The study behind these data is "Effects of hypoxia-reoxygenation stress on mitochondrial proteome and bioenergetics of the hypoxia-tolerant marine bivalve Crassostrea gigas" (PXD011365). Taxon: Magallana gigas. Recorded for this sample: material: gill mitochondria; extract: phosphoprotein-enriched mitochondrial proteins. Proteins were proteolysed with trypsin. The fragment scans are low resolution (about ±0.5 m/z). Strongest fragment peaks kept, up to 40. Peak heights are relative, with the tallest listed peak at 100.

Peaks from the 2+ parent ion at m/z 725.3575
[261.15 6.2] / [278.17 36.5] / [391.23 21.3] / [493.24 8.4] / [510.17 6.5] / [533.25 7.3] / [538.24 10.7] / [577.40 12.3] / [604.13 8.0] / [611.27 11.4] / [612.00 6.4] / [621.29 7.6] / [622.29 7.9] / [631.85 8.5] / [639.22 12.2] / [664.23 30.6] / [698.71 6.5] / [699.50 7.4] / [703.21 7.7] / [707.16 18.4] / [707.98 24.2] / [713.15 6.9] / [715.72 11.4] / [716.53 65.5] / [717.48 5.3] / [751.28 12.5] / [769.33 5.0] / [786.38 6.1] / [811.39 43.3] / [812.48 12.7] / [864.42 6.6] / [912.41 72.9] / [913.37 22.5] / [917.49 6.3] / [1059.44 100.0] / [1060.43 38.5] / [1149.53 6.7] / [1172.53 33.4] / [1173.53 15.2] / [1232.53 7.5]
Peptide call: YNIFTFSDMIAK
Certainty: 0.99
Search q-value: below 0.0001; Measured neutral mass: 1448.700 Da
Marked peaks:
261.15	b2-NH3
278.17	b2
391.23	b3
510.17	a4
538.24	b4
577.40	y5
611.27	a5
621.29	b5-H2O
622.29	b5-NH3
639.22	b5
664.23	y6
716.53	p-H2O 2+
769.33	b6-NH3
786.38	b6
811.39	y7
812.48	y7 isotope
912.41	y8
913.37	y8 isotope
1059.44	y9
1060.43	y9 isotope
1172.53	y10
1173.53	y10 isotope
1232.53	b10